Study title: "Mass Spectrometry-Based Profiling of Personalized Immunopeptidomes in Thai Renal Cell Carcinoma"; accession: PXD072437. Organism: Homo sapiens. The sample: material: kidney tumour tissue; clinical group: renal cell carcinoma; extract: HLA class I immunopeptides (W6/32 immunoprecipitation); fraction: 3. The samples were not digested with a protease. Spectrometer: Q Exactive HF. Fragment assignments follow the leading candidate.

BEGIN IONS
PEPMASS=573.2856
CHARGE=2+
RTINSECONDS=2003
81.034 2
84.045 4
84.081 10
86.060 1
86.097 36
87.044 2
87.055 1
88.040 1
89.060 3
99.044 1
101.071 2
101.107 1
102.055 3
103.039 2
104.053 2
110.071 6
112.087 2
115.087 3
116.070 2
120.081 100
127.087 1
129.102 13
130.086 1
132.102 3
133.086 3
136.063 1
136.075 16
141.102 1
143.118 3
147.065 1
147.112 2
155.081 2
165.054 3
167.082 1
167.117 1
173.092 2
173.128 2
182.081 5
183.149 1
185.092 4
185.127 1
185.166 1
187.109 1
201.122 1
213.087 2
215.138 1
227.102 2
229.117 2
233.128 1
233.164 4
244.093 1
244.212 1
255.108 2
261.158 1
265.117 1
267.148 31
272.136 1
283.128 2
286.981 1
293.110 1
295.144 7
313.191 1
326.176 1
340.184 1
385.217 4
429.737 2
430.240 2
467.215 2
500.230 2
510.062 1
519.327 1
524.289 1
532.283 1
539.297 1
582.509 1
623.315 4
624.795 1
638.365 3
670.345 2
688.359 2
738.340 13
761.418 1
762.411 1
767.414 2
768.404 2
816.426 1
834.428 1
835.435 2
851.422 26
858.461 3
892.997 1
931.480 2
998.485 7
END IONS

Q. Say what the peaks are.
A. 182.081 [y1], 283.128 [y2], 467.215 [y4], 623.315 [y5], 738.340 [y6], 851.422 [y7], 998.485 [y8], 295.144 [b2], 340.184 [b5 2+], 265.117 [y2-H2O], 267.148 [a2], 167.082 [internal PS-H2O], 185.092 [internal PS], 201.122 [internal ID-CO], 229.117 [internal ID], 233.164 [internal FI-CO], 261.158 [internal FI], 272.136 [internal DR], 385.217 [internal IDR], 532.283 [internal FIDR], 86.097 [Imm-L/I], 88.040 [Imm-D], 112.087 [Imm-R-NH3], 120.081 [Imm-F], 136.075 [Imm-Y]

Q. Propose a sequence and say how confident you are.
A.
1. FFIDRPSTY 0.99

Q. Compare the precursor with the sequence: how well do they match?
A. m/z calculated: 573.2849. Resulting error: +1.2 ppm.